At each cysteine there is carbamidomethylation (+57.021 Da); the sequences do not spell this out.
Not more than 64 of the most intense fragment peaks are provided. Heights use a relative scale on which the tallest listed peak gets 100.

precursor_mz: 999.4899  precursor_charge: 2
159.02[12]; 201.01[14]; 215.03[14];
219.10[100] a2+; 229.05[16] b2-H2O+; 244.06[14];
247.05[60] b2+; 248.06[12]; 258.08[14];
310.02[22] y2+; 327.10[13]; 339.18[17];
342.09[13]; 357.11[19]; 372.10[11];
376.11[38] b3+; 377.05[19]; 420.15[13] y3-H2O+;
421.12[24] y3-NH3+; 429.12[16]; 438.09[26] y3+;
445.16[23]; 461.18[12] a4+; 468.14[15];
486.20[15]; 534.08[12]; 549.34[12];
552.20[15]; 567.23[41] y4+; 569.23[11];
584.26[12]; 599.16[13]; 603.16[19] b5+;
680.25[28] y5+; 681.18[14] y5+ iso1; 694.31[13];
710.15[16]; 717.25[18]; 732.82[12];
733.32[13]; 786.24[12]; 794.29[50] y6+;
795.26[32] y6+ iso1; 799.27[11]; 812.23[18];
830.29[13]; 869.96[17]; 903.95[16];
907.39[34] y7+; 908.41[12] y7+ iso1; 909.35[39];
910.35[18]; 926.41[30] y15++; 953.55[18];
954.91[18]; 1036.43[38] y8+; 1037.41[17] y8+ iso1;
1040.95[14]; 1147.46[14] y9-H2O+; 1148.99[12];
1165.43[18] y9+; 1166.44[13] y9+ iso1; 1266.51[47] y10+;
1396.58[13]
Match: FVELNETEELNLEQYK [0.99]
Protein match: cysteine desulfurase (Tery_4358, Q10WM4)
Protein's organism: Trichodesmium erythraeum
Precursor neutral mass: 1996.965 Da
Residues whose order the peaks leave open: L4-N5, Y15-K16

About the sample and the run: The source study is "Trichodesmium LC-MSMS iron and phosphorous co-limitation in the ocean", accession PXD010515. The sample was obtained from Trichodesmium erythraeum IMS101. Experimental condition: strain: IMS101. Proteolysis was carried out with trypsin. The experiment used Orbitrap Fusion as its mass spectrometer. Fragment masses are of low resolution, good to about 0.5 m/z.